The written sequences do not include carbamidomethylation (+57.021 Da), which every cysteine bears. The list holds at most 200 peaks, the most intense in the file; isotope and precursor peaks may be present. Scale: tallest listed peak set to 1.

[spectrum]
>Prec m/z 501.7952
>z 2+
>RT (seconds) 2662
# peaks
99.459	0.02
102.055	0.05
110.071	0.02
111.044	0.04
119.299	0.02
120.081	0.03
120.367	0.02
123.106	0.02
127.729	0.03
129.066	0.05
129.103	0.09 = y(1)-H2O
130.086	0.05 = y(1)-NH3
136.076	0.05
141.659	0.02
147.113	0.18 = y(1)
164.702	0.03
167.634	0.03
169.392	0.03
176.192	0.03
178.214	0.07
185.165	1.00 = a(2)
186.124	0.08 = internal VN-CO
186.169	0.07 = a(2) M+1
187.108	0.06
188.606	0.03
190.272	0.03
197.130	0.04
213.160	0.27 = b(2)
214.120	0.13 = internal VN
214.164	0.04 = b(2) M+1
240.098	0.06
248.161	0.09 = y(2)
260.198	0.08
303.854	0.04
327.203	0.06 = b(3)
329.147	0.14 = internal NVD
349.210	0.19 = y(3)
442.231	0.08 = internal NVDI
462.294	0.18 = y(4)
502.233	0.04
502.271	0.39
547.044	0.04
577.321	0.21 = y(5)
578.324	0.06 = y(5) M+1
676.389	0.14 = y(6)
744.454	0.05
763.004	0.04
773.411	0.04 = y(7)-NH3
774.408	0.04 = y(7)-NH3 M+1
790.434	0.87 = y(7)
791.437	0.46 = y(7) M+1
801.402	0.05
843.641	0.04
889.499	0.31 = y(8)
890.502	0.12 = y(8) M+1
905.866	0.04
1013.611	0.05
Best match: IVNVDITTK (almost certain, 99%)
Intensity explained: 75% | Bond coverage: 8 of 8 | Protein: Intron-binding protein aquarius, putative (PBANKA_1365300, A0A509AR27) | Protein positions: 995-1003 | Observed mass: 1001.576 Da | Residues the ladder does not order: none

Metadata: Organism of origin: Plasmodium berghei ANKA. Conditions of this sample: strain: ANKA. The proteins were cleaved with trypsin. Acquisition was done on Orbitrap Fusion Lumos.